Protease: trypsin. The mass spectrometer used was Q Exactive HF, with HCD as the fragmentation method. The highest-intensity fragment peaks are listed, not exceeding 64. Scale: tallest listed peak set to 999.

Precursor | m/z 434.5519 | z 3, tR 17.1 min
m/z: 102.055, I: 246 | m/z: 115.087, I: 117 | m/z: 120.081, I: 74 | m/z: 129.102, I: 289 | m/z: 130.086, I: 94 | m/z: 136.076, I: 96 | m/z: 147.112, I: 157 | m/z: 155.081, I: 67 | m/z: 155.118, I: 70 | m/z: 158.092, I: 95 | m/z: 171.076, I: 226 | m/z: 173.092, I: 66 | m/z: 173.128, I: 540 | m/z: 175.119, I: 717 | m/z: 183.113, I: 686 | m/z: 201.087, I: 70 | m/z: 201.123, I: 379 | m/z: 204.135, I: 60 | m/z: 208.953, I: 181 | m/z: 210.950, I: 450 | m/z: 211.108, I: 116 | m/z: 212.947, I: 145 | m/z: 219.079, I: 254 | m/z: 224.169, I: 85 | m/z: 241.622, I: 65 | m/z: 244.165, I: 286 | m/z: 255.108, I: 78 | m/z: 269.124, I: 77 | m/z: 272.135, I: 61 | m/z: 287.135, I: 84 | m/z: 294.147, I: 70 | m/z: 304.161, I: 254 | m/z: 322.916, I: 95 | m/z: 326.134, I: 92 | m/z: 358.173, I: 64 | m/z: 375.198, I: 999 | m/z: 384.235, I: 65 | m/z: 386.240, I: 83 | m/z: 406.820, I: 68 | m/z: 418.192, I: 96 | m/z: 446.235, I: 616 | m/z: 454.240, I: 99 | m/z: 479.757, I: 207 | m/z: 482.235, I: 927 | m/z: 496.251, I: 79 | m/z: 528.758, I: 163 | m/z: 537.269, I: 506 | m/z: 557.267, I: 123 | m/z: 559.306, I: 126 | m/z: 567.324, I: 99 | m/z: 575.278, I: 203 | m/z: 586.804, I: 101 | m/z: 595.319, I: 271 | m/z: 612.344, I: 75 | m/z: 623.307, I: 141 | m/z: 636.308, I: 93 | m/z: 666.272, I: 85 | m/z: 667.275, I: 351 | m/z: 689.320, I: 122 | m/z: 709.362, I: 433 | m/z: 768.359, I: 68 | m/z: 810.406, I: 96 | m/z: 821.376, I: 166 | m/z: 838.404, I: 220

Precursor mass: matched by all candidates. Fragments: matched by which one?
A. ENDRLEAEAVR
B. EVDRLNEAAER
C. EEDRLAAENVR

Final answer: B, EVDRLNEAAER. Ion matches (b and y): 2 for A, 9 for B and 2 for C.

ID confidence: very high
Identified fragments: 175.119 = y1; 304.161 = y2; 375.198 = y3; 446.235 = y4; 575.278 = y5; 689.320 = y6; 479.757 = y8(2+); 537.269 = y9(2+); 586.804 = y10(2+); 158.092 = y1-NH3; 287.135 = y2-NH3; 358.173 = y3-NH3; 557.267 = y5-H2O; 528.758 = y9-NH3(2+); 211.108 = b2-H2O; 326.134 = b3-H2O; 482.235 = b4-H2O; 241.622 = b4-H2O(2+); 595.319 = b5-H2O; 709.362 = b6-H2O; 838.404 = b7-H2O; 102.055 = a1; 201.123 = a2; 173.092 = internal EA-CO; 201.087 = internal EA; 272.135 = internal DR; 384.235 = internal RLN